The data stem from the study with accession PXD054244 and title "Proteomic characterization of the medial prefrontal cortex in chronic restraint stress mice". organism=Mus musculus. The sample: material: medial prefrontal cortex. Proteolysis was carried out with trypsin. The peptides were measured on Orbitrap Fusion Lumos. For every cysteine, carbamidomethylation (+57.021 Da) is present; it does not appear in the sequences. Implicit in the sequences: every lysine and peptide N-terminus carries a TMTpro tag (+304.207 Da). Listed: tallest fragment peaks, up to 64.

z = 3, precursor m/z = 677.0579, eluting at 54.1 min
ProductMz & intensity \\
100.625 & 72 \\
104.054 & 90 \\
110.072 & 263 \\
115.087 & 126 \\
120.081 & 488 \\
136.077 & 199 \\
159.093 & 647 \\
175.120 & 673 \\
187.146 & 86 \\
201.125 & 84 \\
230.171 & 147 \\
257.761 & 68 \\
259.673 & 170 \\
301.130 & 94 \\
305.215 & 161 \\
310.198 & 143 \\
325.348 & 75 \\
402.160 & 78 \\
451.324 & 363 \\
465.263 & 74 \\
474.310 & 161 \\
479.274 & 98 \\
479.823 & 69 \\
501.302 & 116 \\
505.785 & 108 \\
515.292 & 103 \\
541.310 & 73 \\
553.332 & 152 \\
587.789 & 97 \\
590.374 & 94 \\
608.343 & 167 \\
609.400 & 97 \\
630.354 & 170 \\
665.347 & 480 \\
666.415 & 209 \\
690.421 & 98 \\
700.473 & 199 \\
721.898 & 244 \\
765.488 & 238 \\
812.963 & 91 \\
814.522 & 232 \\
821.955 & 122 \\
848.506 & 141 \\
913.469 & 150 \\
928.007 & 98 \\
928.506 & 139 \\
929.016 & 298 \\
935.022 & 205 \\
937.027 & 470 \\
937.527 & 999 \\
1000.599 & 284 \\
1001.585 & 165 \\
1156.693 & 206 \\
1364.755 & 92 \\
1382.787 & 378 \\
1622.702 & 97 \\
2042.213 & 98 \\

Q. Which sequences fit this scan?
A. GREPEGVWNLLSIVR (0.99)

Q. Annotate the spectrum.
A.
- 175.120: y1+
- 474.310: y4+
- 700.473: y6+
- 814.522: y7+
- 1000.599: y8+
- 1156.693: y10+
- 1382.787: y12+
- 259.673: b2++
- 515.292: b7++
- 665.347: b9++
- 721.898: b10++
- 821.955: b12++
- 1364.755: y12-H2O+
- 501.302: b2-NH3+
- 630.354: b3-NH3+
- 913.469: b6-NH3+
- 159.093: imm W
- 305.215: cleaved tag